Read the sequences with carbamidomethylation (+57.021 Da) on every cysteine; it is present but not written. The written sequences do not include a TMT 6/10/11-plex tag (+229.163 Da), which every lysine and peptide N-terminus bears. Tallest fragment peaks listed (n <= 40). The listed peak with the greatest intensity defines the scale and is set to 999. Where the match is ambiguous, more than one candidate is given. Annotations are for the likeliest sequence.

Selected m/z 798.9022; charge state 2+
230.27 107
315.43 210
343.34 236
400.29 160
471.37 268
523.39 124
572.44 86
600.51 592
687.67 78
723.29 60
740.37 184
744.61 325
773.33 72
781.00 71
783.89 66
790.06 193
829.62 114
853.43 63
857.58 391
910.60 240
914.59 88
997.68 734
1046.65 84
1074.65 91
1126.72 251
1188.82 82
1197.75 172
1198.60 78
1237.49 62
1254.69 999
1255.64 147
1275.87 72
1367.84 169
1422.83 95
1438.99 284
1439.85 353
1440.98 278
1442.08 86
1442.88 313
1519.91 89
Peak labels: y12 = 1254.69, y9 = 997.68, b4 = 600.51, b7 = 857.58, b6 = 744.61, b3 = 471.37, y10 = 1126.72, y8 = 910.60, b1 = 343.34, a1 = 315.43, precursor-H2O^2 = 790.06, y6 = 740.37, y11 = 1197.75, b2 = 400.29, y12 isotope = 1255.64, y4 = 523.39, a7 = 829.62, b12 = 1422.83, b9 = 1074.65, b8 = 914.59, a4 = 572.44, a9 = 1046.65, b10 = 1188.82, b5 = 687.67, y11 isotope = 1198.60, b11 = 1275.87, y7 = 853.43, y12-NH3 = 1237.49, y6-NH3 = 723.29
Top candidate: IGAQ(+0.98)SGLGCNSFR [very strong, 99%]
Modifications: deamidation on Q4
Elemental formula: C64[13C]4H110N19[15N]O22S
Monoisotopic mass: 1595.7929 Da
Explained intensity: 77%
Cleavages seen: 12 of 12
Protein's organism: Mus musculus
Stretches of unproven order: none

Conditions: Taxonomy: Mus musculus. Recorded for this sample: strain: Diversity Outbred; material: heart; mixed in run: 10 mice of ages 6, 12 and 18 months, both sexes. Digested with trypsin. Fragmentation by CID; spectra measured on Orbitrap Fusion. Fragment masses are of low resolution, good to about 0.5 m/z.